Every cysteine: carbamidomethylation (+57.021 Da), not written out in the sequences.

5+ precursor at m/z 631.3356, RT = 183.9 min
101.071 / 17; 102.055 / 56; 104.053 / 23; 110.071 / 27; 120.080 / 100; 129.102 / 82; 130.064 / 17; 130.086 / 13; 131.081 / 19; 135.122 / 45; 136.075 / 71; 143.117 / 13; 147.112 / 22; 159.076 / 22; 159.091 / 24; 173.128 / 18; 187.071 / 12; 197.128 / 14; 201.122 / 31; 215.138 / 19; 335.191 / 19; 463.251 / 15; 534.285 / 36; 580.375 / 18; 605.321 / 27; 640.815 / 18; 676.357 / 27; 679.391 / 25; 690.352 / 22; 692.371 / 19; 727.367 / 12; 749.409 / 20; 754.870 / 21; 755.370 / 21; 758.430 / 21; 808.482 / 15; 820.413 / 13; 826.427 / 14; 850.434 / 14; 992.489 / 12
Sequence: ISYKDALDRSMVEEGTGLRLLEAAAQSTK
Confidence: 90%
Modified residues: none | Error: +7.4 ppm | Backbone bonds with an ion: 12 of 28 | Source protein: Plectin (PLEC, Q15149) | Organism: Homo sapiens
Ion assignments:
101.071 / 17 <imm(Q)>; 102.055 / 56 <imm(E)>; 104.053 / 23 <imm(M)>; 110.071 / 27 <?>; 120.080 / 100 <?>; 129.102 / 82 <y1-H2O>; 130.064 / 17 <?>; 130.086 / 13 <y1-NH3>; 131.081 / 19 <int GT-CO>; 135.122 / 45 <?>; 136.075 / 71 <imm(Y)>; 143.117 / 13 <?>; 147.112 / 22 <y1>; 159.076 / 22 <int GT>; 159.091 / 24 <y3-H2O^2>; 173.128 / 18 <a2>; 187.071 / 12 <int DA>; 197.128 / 14 <?>; 201.122 / 31 <b2>; 215.138 / 19 <?>; 335.191 / 19 <y3>; 463.251 / 15 <y4>; 534.285 / 36 <y5>; 580.375 / 18 <?>; 605.321 / 27 <y6>; 640.815 / 18 <b11^2>; 676.357 / 27 <y7>; 679.391 / 25 <y13^2>; 690.352 / 22 <b12^2>; 692.371 / 19 <?>; 727.367 / 12 <?>; 749.409 / 20 <?>; 754.870 / 21 <b13^2>; 755.370 / 21 <b13^2 iso1>; 758.430 / 21 <y15^2>; 808.482 / 15 <?>; 820.413 / 13 <?>; 826.427 / 14 <b22^3>; 850.434 / 14 <?>; 992.489 / 12 <?>

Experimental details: Sample origin: Homo sapiens. The protease here was trypsin. Which fragmentation method? HCD.